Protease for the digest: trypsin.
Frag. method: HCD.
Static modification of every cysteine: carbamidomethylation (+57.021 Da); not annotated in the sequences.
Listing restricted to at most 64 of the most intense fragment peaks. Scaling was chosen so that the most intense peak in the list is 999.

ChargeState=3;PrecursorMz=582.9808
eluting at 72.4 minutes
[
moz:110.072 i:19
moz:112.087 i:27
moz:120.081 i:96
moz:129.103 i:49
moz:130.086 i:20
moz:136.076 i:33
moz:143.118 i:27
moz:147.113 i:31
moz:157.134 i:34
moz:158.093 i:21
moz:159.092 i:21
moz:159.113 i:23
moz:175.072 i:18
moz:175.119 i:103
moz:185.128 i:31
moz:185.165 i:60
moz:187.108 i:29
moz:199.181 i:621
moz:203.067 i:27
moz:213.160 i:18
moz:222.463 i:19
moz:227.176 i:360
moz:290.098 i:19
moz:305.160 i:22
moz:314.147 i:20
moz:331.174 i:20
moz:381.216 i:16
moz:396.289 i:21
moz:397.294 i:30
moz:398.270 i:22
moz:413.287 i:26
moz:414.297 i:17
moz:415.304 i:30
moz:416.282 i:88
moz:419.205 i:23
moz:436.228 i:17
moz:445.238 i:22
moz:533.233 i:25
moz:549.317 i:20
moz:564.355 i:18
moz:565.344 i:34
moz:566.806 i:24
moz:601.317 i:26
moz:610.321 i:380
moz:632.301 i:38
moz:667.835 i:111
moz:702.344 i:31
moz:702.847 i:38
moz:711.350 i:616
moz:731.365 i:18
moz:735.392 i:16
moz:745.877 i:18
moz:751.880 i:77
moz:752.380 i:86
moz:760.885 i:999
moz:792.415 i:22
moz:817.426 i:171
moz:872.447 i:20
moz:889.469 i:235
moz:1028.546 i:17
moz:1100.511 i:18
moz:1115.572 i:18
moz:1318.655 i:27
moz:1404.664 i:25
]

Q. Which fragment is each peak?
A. 175.119 -> y1 +R; 436.228 -> y3 +NF; 549.317 -> y4 +L; 735.392 -> y5 +W; 792.415 -> y6 +G; 889.469 -> y7 +P; 445.238 -> y7++; 566.806 -> y9++ +SR; 610.321 -> y10++ +S; 667.835 -> y11++ +D; 711.350 -> y12++ +S; 760.885 -> y13++ +V; 817.426 -> y14++ +L; 227.176 -> b2 +LL; 158.093 -> y1-NH3; 305.160 -> y2-NH3; 419.205 -> y3-NH3; 872.447 -> y7-NH3; 1028.546 -> y8-NH3; 1115.572 -> y9-NH3; 601.317 -> y10-H2O++; 1404.664 -> y12-NH3; 702.344 -> y12-H2O++; 751.880 -> y13-H2O++; 199.181 -> a2; 159.113 -> VS-CO internal; 175.072 -> SS internal; 185.165 -> LV-CO internal; 187.108 -> VS internal; 203.067 -> SD internal; 213.160 -> LV internal; 290.098 -> SDS internal; 331.174 -> SSR internal; 112.087 -> Imm-R-NH3; 120.081 -> Imm-F; 159.092 -> Imm-W; 702.847 -> y12-H2O++ isotope; 752.380 -> y13-H2O++ isotope

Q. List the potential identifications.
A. LLVSDSSRPGWLNFR, 0.99

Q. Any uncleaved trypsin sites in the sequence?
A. None were missed.

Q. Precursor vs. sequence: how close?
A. The calculated m/z comes out at 582.9810, for an error of -0.4 ppm.

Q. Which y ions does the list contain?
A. y1, y3, y4, y5, y6, y7, y9, y10, y11, y12, y13 and y14.

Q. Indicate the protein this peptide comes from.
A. Acyl-coenzyme A synthetase ACSM5, mitochondrial (ACSM5, Q6NUN0), residues 190 to 204.